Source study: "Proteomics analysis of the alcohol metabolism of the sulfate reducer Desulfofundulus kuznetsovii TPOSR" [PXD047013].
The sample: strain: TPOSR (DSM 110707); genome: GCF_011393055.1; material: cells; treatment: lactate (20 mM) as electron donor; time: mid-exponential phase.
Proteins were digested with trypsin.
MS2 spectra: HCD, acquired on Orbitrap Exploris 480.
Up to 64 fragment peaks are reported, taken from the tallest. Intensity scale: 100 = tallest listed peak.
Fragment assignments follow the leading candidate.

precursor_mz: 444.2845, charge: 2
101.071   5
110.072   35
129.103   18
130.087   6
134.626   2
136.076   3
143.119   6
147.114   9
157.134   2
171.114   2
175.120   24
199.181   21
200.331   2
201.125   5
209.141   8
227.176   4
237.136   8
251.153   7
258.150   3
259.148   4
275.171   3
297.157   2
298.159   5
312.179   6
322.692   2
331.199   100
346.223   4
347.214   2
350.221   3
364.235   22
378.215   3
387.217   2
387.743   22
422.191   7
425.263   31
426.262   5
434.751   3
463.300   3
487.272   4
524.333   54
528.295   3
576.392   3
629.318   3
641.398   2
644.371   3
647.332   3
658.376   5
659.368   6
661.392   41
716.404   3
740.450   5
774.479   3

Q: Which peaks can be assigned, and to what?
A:
y_1: 175.120
y_2: 312.179
y_3: 425.263
y_4: 524.333
y_5: 661.392
y_5^2: 331.199
y_6: 774.479
y_6^2: 387.743
b_2: 227.176
b_3: 364.235
b_4: 463.300
b_5: 576.392
y_5-NH3: 644.371
b_3-H2O: 346.223
a_2: 199.181
internal HV-CO: 209.141
internal HV: 237.136
internal LH: 251.153
internal LHV: 350.221
imm H: 110.072

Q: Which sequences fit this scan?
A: LLHVLHR (prob. 98%)

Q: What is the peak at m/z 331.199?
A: m/z: 331.199 | Ion: y_5^2 | Description: the last 5 residues (HVLHR), charge 2+

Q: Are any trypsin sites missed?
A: Missed cleavages: none.

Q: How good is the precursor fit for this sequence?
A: m/z (calc) = 444.2823; error = +4.9 ppm.